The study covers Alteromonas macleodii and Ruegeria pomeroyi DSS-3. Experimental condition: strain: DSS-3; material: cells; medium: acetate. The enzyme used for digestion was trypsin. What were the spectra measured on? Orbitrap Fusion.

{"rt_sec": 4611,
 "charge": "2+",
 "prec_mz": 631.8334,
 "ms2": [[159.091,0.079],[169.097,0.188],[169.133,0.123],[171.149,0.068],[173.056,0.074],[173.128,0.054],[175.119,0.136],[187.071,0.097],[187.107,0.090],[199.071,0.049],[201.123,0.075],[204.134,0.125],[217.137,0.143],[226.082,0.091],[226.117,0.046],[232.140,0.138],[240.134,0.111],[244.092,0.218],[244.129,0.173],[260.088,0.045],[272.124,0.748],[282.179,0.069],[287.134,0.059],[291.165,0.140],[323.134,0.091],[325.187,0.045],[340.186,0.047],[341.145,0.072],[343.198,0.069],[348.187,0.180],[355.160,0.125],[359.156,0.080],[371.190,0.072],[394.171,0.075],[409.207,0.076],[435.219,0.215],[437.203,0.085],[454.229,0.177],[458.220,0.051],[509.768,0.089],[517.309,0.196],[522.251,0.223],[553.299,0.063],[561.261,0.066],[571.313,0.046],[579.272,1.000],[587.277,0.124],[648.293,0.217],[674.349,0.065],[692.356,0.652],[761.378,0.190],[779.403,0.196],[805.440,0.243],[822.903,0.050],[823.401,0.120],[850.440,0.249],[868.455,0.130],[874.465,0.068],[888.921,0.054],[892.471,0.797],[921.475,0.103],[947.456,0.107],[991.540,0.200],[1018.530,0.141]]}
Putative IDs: {"GDVVSLIGSSGSGK": "99%"}
Modifications: none
Formula: C52H91N15O21
Theoretical neutral mass: 1261.6514 Da
Precursor error: +0.7 ppm
Intensity explained: 55%
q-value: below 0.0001
Species: Ruegeria pomeroyi
Stretches of unproven order: G1-D2, G13-K14
Peak assignments: 579.272 y7, 892.471 y10, 272.124 b3, 692.356 y8, 805.440 y9, 522.251 y6, 435.219 y5, 991.540 y11, 348.187 y4, 244.129 a3, 291.165 y3, 204.134 y2, 187.107 y2-NH3, 201.123 internal SL, 173.056 b2, 371.190 b4, 343.198 a4, 874.465 y10-H2O, 561.261 y7-H2O, 674.349 y8-H2O, 553.299 b6-H2O, 173.128 internal SL-CO, 458.220 b5, 571.313 b6